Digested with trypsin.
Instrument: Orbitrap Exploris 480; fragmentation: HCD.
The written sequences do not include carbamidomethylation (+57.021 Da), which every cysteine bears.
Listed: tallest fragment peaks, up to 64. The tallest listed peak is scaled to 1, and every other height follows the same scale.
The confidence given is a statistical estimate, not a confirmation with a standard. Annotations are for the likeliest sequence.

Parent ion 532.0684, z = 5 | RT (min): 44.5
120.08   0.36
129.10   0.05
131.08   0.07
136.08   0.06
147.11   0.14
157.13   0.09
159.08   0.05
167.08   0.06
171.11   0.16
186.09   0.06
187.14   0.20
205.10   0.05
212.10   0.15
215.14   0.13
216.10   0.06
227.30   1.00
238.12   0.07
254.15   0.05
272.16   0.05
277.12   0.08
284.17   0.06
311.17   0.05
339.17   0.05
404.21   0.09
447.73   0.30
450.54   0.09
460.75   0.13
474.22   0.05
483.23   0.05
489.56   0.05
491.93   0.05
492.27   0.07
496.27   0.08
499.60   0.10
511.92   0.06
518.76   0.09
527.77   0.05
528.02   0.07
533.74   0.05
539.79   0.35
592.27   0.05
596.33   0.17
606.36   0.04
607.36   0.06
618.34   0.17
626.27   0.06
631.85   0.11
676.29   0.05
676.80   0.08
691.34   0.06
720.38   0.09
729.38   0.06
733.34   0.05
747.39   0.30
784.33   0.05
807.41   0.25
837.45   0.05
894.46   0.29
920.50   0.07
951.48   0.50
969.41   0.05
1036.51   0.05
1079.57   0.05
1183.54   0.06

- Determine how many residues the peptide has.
  Length: 25 residues.

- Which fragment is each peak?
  [(129.10, "y_1-H2O"), (147.11, "y_1"), (187.14, "a_2"), (215.14, "b_2"), (254.15, "internal ALS-H2O"), (272.16, "internal ALS"), (284.17, "y_2"), (311.17, "b_3-H2O"), (404.21, "y_7(2+)"), (460.75, "y_8(2+)"), (491.93, "y_14(3+)"), (492.27, "y_4"), (496.27, "y_9(2+)"), (518.76, "b_10(2+)"), (539.79, "y_10(2+)"), (592.27, "b_11(2+)"), (596.33, "y_11(2+)"), (631.85, "y_12(2+)"), (720.38, "y_6"), (733.34, "b_14(2+)"), (807.41, "y_7"), (920.50, "y_8"), (1036.51, "b_10"), (1183.54, "b_11")]

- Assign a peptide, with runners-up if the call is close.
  {"LTNAVAHVDDM[Oxidation]PNALSALSDLHAHK": 0.98}

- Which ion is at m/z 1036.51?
  m/z 1036.51 is identified as b_10, representing the first 10 residues (LTNAVAHVDD), charge 1+.

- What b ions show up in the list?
  b2, b10, b11 and b14.

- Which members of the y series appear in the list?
  y1, y2, y4, y6, y7, y8, y9, y10, y11, y12 and y14.

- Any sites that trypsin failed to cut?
  Missed cleavages: none.